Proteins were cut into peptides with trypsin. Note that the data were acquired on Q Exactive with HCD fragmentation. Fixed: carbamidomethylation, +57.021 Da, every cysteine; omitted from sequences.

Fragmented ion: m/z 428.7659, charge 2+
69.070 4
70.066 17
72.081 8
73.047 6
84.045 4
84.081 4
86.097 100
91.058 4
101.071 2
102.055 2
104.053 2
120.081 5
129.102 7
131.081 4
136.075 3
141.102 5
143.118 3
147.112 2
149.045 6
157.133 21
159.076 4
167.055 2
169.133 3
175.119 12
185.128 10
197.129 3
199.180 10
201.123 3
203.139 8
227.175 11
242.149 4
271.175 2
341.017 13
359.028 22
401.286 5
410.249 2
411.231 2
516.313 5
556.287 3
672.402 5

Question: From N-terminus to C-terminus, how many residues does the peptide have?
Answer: Residue count: 8.

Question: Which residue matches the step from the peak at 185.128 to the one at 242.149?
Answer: Measured gap 57.021 versus residue mass 57.021: a match to glycine (G).

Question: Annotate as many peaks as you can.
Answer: 72.081 imm(V), 86.097 imm(L/I), 157.133 a2, 175.119 y1, 185.128 b2, 199.180 internal LL-CO, 227.175 internal LL, 242.149 b3, 271.175 y2-NH3, 401.286 y3, 516.313 y4, 672.402 y6

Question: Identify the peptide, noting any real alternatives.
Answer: IAGVDLLR
Reliability: 99%

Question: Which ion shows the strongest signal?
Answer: The ion at m/z 86.097 is imm(L/I), corresponding to the immonium ion of leucine or isoleucine.

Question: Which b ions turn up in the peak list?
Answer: b2 and b3.